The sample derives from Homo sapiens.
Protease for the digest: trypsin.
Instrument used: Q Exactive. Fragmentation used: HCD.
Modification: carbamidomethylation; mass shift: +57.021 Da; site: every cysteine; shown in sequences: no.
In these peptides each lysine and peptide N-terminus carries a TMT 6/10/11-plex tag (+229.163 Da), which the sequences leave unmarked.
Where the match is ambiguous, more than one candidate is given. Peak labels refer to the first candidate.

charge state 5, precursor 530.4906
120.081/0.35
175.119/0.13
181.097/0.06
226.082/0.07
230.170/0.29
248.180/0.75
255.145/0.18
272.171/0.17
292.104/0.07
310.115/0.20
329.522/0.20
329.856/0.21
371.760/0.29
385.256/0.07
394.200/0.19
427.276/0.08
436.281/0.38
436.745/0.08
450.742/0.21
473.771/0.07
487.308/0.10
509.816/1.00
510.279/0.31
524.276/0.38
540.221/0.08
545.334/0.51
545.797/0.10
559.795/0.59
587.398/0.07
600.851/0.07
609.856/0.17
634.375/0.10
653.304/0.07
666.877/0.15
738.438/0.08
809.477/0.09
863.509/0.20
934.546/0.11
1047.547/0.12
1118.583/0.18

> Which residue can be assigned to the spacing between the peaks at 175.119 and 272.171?
Difference 97.052, in line with proline (P) (residue mass 97.053).

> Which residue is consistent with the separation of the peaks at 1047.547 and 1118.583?
Peak-to-peak difference 71.036; matches alanine (A), residue mass 71.037.

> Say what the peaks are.
175.12 -> y1, 272.17 -> y2, 385.26 -> y3, 371.76 -> y4++, 436.28 -> y5++, 509.82 -> y6++, 545.33 -> y7++, 609.86 -> y8++, 666.88 -> y9++, 394.20 -> b5++, 450.74 -> b6++, 1047.55 -> b7, 524.28 -> b7++, 1118.58 -> b8, 559.80 -> b8++, 255.15 -> y2-NH3, 427.28 -> y5-H2O++, 600.85 -> y8-H2O++, 487.31 -> int(EK), 634.38 -> int(FEK), 120.08 -> imm. F, 230.17 -> whole tag

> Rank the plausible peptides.
DGHFTLFAPTNEAFEKLPR
Certainty: 99%

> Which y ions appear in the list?
y1, y2, y3, y4, y5, y6, y7, y8 and y9.

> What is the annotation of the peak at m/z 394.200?
At m/z 394.200: b5++, corresponding to the first 5 residues (DGHFT), charge 2+.